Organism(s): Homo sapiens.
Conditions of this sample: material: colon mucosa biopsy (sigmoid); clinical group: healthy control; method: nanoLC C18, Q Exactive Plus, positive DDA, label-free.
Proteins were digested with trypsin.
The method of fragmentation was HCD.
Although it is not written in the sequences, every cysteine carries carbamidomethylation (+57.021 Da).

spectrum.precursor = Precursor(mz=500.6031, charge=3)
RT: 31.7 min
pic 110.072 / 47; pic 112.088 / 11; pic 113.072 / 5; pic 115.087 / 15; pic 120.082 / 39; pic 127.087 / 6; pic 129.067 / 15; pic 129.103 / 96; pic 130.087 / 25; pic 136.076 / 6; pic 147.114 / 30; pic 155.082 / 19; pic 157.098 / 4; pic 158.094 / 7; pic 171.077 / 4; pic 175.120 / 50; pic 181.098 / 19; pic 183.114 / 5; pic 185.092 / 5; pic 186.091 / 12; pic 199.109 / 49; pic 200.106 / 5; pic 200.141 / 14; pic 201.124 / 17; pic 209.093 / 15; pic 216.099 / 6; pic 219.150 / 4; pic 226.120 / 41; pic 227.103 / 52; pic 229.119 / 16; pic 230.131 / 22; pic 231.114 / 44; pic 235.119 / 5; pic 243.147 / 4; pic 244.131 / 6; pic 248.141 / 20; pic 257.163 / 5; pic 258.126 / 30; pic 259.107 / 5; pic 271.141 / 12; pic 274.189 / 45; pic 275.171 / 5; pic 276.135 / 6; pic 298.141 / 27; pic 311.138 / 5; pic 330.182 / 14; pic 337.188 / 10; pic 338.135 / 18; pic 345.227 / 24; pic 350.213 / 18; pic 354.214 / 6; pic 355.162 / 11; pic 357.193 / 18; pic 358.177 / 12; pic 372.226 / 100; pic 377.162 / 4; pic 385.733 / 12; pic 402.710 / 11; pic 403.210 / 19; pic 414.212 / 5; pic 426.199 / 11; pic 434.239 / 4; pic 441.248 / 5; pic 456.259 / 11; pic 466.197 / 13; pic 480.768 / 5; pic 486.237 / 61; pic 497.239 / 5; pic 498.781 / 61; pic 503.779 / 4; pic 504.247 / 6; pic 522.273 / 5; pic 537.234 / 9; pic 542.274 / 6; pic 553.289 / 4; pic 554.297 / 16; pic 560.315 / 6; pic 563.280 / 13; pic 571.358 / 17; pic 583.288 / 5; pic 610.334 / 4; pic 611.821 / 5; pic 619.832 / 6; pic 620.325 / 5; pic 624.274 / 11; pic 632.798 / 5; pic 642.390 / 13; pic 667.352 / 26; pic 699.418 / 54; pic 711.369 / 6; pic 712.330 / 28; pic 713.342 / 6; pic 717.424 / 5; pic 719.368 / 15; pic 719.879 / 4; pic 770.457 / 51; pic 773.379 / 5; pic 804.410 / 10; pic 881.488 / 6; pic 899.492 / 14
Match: QFVEPEAGAAKPQK (0.99)
Modifications: none | Formula: C67H106N18O21 | Calculated mass: 1498.7780 Da | Precursor error: +6.3 ppm | Source protein: Bestrophin-4 (BEST4, Q8NFU0) | Organism: Homo sapiens | Stretches of unproven order: Q1-F2, V3-E4, A10-K11
Annotated peaks:
mz,ion
120.082,immonium F
129.103,y1-H2O+
130.087,y1-NH3+
147.114,y1+
200.106,internal-AGA
248.141,a2+
257.163,y2-H2O+
258.126,b2-H2O+
259.107,b2-NH3+
271.141,internal-AGAA
275.171,y2+
276.135,b2+
298.141,internal-PEA
350.213,y7++
354.214,y3-H2O+
355.162,internal-PEAG
357.193,b3-H2O+
358.177,b3-NH3+
372.226,y3+
385.733,y8++
426.199,internal-PEAGA
441.248,y9-H2O++
486.237,b4-H2O+
497.239,internal-PEAGAA
498.781,y10++
504.247,b4+
554.297,y11-H2O++
571.358,y5+
583.288,b5-H2O+
642.390,y6+
699.418,y7+
712.330,b6-H2O+
770.457,y8+
881.488,y9-H2O+
899.492,y9+